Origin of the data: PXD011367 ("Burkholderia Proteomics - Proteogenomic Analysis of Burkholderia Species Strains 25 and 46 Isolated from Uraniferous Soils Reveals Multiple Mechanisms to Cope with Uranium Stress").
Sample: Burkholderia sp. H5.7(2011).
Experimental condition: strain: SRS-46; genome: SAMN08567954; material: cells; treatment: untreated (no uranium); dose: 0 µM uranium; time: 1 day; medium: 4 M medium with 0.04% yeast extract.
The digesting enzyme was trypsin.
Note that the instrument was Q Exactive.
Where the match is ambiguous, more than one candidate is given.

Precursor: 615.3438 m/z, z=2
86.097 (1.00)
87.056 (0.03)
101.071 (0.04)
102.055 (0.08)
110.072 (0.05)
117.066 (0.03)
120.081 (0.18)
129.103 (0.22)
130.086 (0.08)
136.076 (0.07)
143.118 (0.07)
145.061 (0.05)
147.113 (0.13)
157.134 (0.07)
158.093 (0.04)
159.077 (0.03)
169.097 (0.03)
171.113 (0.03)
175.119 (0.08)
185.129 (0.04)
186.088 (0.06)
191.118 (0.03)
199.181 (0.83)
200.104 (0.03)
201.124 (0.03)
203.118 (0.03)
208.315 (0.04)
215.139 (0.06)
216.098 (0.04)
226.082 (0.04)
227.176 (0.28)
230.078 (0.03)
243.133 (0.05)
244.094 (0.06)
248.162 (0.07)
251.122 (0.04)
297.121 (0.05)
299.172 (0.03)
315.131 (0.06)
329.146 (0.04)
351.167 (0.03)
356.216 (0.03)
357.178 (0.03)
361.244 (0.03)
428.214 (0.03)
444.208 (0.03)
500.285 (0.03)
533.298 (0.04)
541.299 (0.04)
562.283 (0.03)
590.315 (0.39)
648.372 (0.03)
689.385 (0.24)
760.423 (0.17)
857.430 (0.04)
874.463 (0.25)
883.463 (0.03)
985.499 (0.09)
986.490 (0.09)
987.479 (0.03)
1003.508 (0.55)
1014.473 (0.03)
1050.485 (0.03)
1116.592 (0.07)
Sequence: IIENAVGD(+57.02)LTK
Match probability: 90%
Competing matches: n/a
Calculated mass: 1228.6663 Da; Mass error: +5.5 ppm; Explained intensity: 82%; Cleavages seen: 10 of 10; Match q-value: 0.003; Measured neutral mass: 1228.673 Da
Ion assignments: immonium L/I at 86.097, a2 at 199.181, y9 at 1003.508, y5 at 590.315, b2 at 227.176, y8 at 874.463, y6 at 689.385, y1-H2O at 129.103, y7 at 760.423, y1 at 147.113, y9-NH3 at 986.490, y9-H2O at 985.499, immonium E at 102.055, y1-NH3 at 130.086, int(AV-CO) at 143.118, y2 at 248.162, y10 at 1116.592, int(NA) at 186.088, int(ENA) at 315.131, int(LT) at 215.139, int(EN) at 244.094, int(IE) at 243.133, int(ENA-H2O) at 297.121, y4 at 533.298, int(VGD(+57.02)) at 329.146, int(EN-CO) at 216.098, int(EN-H2O) at 226.082, int(NA-CO) at 158.093, b5 at 541.299, int(IEN) at 357.178, b3 at 356.216, immonium N at 87.056, y3 at 361.244, int(GD(+57.02)LT) at 444.208, int(GD(+57.02)) at 230.078, int(IENA) at 428.214, int(AV) at 171.113